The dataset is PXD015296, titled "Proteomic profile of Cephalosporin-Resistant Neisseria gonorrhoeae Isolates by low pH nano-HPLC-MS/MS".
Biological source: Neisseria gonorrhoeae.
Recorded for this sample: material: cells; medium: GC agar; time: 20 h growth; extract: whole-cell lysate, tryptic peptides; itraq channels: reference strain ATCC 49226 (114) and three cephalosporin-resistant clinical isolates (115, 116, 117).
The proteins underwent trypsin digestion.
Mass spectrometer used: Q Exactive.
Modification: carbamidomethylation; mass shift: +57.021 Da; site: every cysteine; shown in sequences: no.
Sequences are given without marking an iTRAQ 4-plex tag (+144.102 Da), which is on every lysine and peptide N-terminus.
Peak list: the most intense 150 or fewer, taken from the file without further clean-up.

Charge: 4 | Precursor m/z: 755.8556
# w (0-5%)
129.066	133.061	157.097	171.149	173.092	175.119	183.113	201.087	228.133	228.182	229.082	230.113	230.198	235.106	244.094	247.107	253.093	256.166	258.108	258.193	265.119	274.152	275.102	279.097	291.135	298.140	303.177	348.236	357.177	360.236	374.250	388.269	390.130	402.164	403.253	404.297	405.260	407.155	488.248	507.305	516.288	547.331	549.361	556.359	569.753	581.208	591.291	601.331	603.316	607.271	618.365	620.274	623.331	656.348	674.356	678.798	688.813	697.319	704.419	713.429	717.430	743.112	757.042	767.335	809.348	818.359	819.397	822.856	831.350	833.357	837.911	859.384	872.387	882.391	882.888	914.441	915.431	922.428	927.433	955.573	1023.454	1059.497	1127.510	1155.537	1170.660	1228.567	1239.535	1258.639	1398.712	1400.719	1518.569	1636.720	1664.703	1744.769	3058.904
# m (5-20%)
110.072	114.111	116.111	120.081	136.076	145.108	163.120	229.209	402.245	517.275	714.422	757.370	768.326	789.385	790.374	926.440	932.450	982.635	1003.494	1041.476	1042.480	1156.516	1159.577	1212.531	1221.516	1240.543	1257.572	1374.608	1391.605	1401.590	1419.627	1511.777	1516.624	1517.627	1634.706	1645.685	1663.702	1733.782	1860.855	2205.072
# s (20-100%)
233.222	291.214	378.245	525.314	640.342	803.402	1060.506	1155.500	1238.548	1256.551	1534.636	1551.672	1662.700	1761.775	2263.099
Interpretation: GTVNSADHDNTYDQVVVGAEYDFSK isolated at M+1
Probability: 0.90
Other contenders: nothing close
Modifications: only the fixed ones
Chemical formula: C125[13C]6H195N33[15N]2O47
Calculated monoisotopic mass: 3018.4087 Da
Explained intensity: 71%
Backbone bonds with an ion: 23 of 24
Peaks accounted for:
110.072: imm H
114.111: reporter
116.111: reporter
120.081: imm F
129.066: int(GA)
136.076: imm Y
145.108: intact tag
157.097: int(VG)
173.092: int(AE-28)
201.087: int(AE)
228.133: int(QV)
235.106: int(FS)
244.094: int(DQ)
247.107: int(TY-18)
253.093: int(DH)
256.166: int(VVG)
258.108: int(GAE)
265.119: int(TY)
279.097: int(YD)
291.214: y1
303.177: b2
357.177: int(VGAE)
360.236: y2-18
374.250: a3
378.245: y2
402.245: b3
407.155: int(YDQ)
507.305: y3-18
516.288: b4
525.314: y3
569.753: b10-17^2
603.316: b5
620.274: b11-17^2
640.342: y4
656.348: b6-18
674.356: b6
789.385: b7
803.402: y5
822.856: b14-18^2
872.387: b15-18^2
914.441: y6-18
915.431: y6-17
926.440: b8
932.450: y6
1003.494: y7
1023.454: b9-18
1041.476: b9
1042.480: b9 iso1
1060.506: y8
1127.510: a10
1155.500: b10
1159.577: y9
1228.567: a11
1238.548: b11-18
1239.535: b11-17
1240.543: b11-17 iso1
1256.551: b11
1258.639: y10
1401.590: b12-18
1419.627: b12
1516.624: b13-18
1517.627: b13-18 iso1
1534.636: b13
1634.706: a14
1645.685: b14-17
1662.700: b14
1663.702: b14 iso1
1664.703: b14 iso2
1733.782: a15
1744.769: b15-17
1761.775: b15
1860.855: b16